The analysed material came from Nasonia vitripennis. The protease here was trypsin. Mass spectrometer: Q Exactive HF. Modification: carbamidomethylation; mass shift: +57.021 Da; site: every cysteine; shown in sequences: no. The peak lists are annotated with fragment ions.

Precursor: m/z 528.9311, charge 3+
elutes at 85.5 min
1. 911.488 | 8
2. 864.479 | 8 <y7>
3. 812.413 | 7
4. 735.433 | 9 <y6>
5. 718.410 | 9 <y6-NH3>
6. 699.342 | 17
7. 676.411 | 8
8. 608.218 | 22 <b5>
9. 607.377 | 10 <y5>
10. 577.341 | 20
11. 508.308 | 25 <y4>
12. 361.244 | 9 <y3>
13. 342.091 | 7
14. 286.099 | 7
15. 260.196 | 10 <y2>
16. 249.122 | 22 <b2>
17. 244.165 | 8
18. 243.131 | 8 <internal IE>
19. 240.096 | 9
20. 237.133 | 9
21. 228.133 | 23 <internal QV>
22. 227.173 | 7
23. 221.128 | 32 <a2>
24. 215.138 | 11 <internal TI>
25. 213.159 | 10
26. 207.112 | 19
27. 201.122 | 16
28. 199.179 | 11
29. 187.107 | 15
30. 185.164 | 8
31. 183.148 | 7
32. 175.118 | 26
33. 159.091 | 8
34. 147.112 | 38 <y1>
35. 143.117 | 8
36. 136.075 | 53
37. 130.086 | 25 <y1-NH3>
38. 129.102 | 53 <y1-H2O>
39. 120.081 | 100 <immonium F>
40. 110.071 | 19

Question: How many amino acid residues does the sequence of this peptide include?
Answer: 13 residues long.

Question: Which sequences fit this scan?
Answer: {"TFEDDIEQVFTIK": 0.99}